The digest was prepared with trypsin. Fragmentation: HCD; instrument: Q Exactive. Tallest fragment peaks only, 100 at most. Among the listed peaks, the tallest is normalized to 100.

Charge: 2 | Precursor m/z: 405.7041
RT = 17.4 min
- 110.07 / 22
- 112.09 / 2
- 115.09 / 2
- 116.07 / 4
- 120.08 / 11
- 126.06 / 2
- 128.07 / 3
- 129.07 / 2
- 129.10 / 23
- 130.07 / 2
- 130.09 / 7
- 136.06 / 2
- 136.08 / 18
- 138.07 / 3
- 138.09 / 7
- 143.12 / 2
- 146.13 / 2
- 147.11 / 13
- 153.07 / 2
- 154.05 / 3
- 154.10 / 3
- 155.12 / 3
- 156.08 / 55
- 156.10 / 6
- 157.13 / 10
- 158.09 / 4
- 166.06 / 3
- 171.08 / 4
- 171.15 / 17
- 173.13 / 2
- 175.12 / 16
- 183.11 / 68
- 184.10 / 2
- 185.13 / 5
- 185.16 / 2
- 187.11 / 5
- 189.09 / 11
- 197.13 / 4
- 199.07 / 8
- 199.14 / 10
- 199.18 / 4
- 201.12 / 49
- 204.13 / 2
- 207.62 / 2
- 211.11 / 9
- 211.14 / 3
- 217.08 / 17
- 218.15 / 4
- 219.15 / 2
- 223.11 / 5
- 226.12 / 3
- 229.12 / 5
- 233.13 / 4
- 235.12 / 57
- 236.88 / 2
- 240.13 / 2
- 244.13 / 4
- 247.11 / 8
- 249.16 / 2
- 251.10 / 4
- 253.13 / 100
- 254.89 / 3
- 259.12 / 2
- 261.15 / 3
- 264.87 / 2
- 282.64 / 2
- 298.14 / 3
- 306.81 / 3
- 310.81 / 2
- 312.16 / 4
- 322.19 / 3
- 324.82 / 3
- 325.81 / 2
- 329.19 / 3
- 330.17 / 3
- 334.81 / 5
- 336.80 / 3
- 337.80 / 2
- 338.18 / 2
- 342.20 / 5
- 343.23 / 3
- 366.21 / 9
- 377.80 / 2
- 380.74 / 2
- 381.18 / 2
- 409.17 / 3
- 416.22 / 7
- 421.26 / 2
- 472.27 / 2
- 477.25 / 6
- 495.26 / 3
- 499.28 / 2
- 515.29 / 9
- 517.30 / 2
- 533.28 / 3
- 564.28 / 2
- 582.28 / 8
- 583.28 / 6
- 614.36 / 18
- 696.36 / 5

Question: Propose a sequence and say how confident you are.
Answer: EVSEIPH
ID confidence: 95%

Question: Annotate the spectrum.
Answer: 253.13 is y2; 235.12 is y2-H2O; 156.08 is y1; 201.12 is a2; 110.07 is imm(H); 366.21 is y3; 211.11 is b2-H2O; 582.28 is y5; 477.25 is y4-H2O; 229.12 is b2; 298.14 is b3-H2O; 495.26 is y4; 138.07 is y1-H2O; 330.17 is internal-SEI; 564.28 is y5-H2O; 282.64 is y5-H2O^2+

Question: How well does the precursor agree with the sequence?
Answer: m/z calculated: 405.7032. Resulting error: +2.1 ppm.

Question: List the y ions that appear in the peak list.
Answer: y1, y2, y3, y4 and y5.